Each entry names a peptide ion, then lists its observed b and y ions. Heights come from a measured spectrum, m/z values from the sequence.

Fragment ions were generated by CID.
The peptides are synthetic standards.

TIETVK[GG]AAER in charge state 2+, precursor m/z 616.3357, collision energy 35
> 175.119|40 "y1"
> 215.139|220 "b2"
> 304.162|230 "y2"
> 344.182|160 "b3"
> 375.199|280 "y3"
> 394.225|50 "y6++"
> 429.240|40 "b7++"
> 444.749|20 "y7++"
> 445.229|200 "b4"
> 446.236|689 "y4"
> 464.759|20 "b8++"
> 509.270|789 "y8++"
> 544.298|160 "b5"
> 565.812|50 "y9++"
> 688.374|999 "y5"
> 786.436|200 "b6"
> 787.442|350 "y6"
> 857.473|130 "b7"
> 888.490|639 "y7"
> 928.510|150 "b8"
> 1017.532|749 "y8"
> 1057.552|130 "b9"

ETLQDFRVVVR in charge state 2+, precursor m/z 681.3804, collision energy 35
> 274.187|28 "y2"
> 373.256|83 "y3"
> 388.250|999 "y6++"
> 445.722|83 "b7++"
> 472.240|139 "b4"
> 509.793|111 "y8++"
> 544.790|28 "b9++"
> 566.335|166 "y9++"
> 587.267|111 "b5"
> 616.859|833 "y10++"
> 628.425|55 "y5"
> 775.494|166 "y6"
> 890.437|111 "b7"
> 1088.573|83 "b9"
> 1187.642|250 "b10"

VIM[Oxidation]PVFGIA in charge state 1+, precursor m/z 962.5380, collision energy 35
> 360.195|30 "b3"
> 457.248|20 "b4"
> 556.316|100 "b5"
> 603.350|330 "y6"
> 703.385|220 "b6"
> 750.385|120 "y7"
> 760.406|170 "b7"
> 873.490|999 "b8"

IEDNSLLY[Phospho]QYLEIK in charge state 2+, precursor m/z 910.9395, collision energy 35
> 260.197|20 "y2"
> 358.161|30 "b3"
> 389.239|140 "y3"
> 472.204|60 "b4"
> 502.324|130 "y4"
> 559.236|80 "b5"
> 575.283|10 "y8++"
> 631.825|20 "y9++"
> 665.387|200 "y5"
> 672.320|90 "b6"
> 675.341|40 "y10++"
> 732.363|40 "y11++"
> 785.404|120 "b7"
> 789.876|190 "y12++"
> 793.445|260 "y6"
> 854.398|170 "y13++"
> 1028.434|90 "b8"
> 1036.475|999 "y7"
> 1149.559|799 "y8"
> 1156.492|130 "b9"
> 1262.643|440 "y9"
> 1319.556|160 "b10"
> 1349.675|180 "y10"
> 1432.640|220 "b11"
> 1463.718|60 "y11"
> 1561.682|160 "b12"
> 1578.745|150 "y12"
> 1674.766|130 "b13"

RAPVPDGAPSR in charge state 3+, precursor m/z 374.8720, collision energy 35
> 180.106|180 "y3++"
> 212.637|70 "b4++"
> 228.146|10 "b2"
> 244.135|30 "y5++"
> 261.163|40 "b5++"
> 262.151|30 "y2"
> 318.677|40 "b6++"
> 325.198|10 "b3"
> 347.188|50 "b7++"
> 350.175|829 "y7++"
> 359.204|999 "y3"
> 382.706|350 "b8++"
> 424.267|749 "b4"
> 430.241|20 "y4"
> 487.262|90 "y5"
> 602.289|50 "y6"
> 636.346|20 "b6"
> 693.368|30 "b7"
> 699.342|10 "y7"
> 764.405|20 "b8"

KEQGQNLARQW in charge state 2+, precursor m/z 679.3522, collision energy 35
> 205.097|32 "y1"
> 258.145|97 "b2"
> 333.156|129 "y2"
> 386.203|97 "b3"
> 443.225|64 "b4"
> 486.754|48 "y8++"
> 489.257|725 "y3"
> 513.278|290 "b9++"
> 550.783|113 "y9++"
> 560.294|983 "y4"
> 571.283|97 "b5"
> 577.307|870 "b10++"
> 615.305|129 "y10++"
> 673.378|274 "y5"
> 787.421|612 "y6"
> 798.410|258 "b7"
> 869.448|258 "b8"
> 915.480|226 "y7"
> 972.501|919 "y8"
> 1025.549|467 "b9"
> 1100.560|999 "y9"
> 1153.607|32 "b10"
> 1229.602|774 "y10"

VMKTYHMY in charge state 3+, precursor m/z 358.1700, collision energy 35
> 182.081|110 "y1"
> 231.116|40 "b2"
> 313.122|50 "y2"
> 380.694|80 "b6++"
> 421.697|200 "y6++"
> 446.214|130 "b7++"
> 487.217|999 "y7++"
> 714.292|30 "y5"

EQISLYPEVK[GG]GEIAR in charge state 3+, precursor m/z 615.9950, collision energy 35
> 246.156|10 "y2"
> 258.108|30 "b2"
> 359.240|30 "y3"
> 371.193|20 "b3"
> 394.225|200 "y6++"
> 443.759|130 "y7++"
> 488.283|20 "y4"
> 508.280|30 "y8++"
> 545.304|140 "y5"
> 556.807|999 "y9++"
> 571.309|20 "b5"
> 638.338|899 "y10++"
> 694.880|160 "y11++"
> 734.372|20 "b6"
> 738.396|569 "y12++"
> 744.372|10 "b12++"
> 787.442|20 "y6"
> 794.938|230 "y13++"
> 1112.606|20 "y9"

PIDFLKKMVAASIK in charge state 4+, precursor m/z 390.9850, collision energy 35
> 130.602|83 "y2++"
> 147.113|125 "y1"
> 209.637|62 "y4++"
> 211.144|104 "b2"
> 245.155|83 "y5++"
> 260.197|83 "y2"
> 325.189|62 "b8+++"
> 326.171|395 "b3"
> 347.229|416 "y3"
> 357.713|62 "b6++"
> 358.212|229 "b9+++"
> 360.210|104 "y7++"
> 363.567|125 "y10+++"
> 381.891|229 "b10+++"
> 405.570|62 "b11+++"
> 412.590|833 "y11+++"
> 418.266|708 "y4"
> 421.760|83 "b7++"
> 424.257|42 "y8++"
> 434.581|83 "b12+++"
> 450.932|395 "y12+++"
> 472.276|83 "b13+++"
> 473.239|291 "b4"
> 487.281|187 "b8++"
> 488.305|624 "y9++"
> 489.303|999 "y5"
> 536.815|270 "b9++"
> 544.847|62 "y10++"
> 572.333|62 "b10++"
> 586.324|62 "b5"
> 588.372|83 "y6"
> 607.852|21 "b11++"
> 618.381|42 "y11++"
> 651.368|229 "b12++"
> 675.894|62 "y12++"
> 719.412|42 "y7"

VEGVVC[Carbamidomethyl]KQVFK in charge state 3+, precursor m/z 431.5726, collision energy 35
> 229.118|90 "b2"
> 454.755|30 "y7++"
> 532.800|999 "y9++"
> 597.321|220 "y10++"

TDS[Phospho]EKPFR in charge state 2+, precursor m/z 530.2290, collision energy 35
> 175.119|70 "y1"
> 217.082|140 "b2"
> 274.171|30 "y4++"
> 322.187|50 "y2"
> 338.692|60 "y5++"
> 369.639|30 "b6++"
> 384.080|100 "b3"
> 419.240|999 "y3"
> 422.192|599 "y6++"
> 443.173|40 "b7++"
> 479.705|100 "y7++"
> 513.123|330 "b4"
> 547.335|200 "y4"
> 641.218|180 "b5"
> 676.378|320 "y5"
> 738.271|20 "b6"
> 843.376|80 "y6"
> 885.339|50 "b7"

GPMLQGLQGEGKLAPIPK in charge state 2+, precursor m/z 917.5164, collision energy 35
> 286.122|30 "b3"
> 357.250|20 "y3"
> 399.206|50 "b4"
> 454.302|330 "y4"
> 476.795|10 "y9++"
> 505.306|10 "y10++"
> 525.340|200 "y5"
> 527.265|110 "b5"
> 569.335|30 "y11++"
> 584.286|50 "b6"
> 598.808|20 "b12++"
> 625.877|10 "y12++"
> 638.424|120 "y6"
> 654.388|60 "y13++"
> 655.350|30 "b13++"
> 690.869|30 "b14++"
> 697.370|130 "b7"
> 718.417|100 "y14++"
> 739.395|70 "b15++"
> 766.519|160 "y7"
> 774.959|280 "y15++"
> 795.937|120 "b16++"
> 823.540|350 "y8"
> 825.429|200 "b8"
> 840.479|90 "y16++"
> 844.464|90 "b17++"
> 882.450|90 "b9"
> 889.006|170 "y17++"
> 952.583|90 "y9"
> 1009.604|719 "y10"
> 1011.493|150 "b10"
> 1068.514|40 "b11"
> 1137.663|360 "y11"
> 1196.609|130 "b12"
> 1250.747|170 "y12"
> 1307.768|749 "y13"
> 1309.693|320 "b13"
> 1380.730|859 "b14"
> 1435.827|190 "y14"
> 1477.783|40 "b15"
> 1548.911|40 "y15"
> 1590.867|999 "b16"
> 1679.951|20 "y16"

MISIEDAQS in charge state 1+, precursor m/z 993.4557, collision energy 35
> 445.248|60 "b4"
> 549.215|60 "y5"
> 574.291|80 "b5"
> 662.299|110 "y6"
> 689.317|150 "b6"
> 749.331|120 "y7"
> 760.355|340 "b7"
> 862.415|10 "y8"
> 888.413|999 "b8"

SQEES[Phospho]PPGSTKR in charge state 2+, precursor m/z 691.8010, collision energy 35
> 216.098|40 "b2"
> 345.140|60 "b3"
> 371.714|30 "y7++"
> 404.262|40 "y3"
> 474.183|30 "b4"
> 491.294|30 "y4"
> 548.315|30 "y5"
> 584.256|40 "y10++"
> 604.745|20 "b11++"
> 641.181|20 "b5"
> 645.368|50 "y6"
> 742.421|999 "y7"
> 909.419|90 "y8"
> 1038.462|30 "y9"
> 1167.504|10 "y10"
> 1208.483|20 "b11"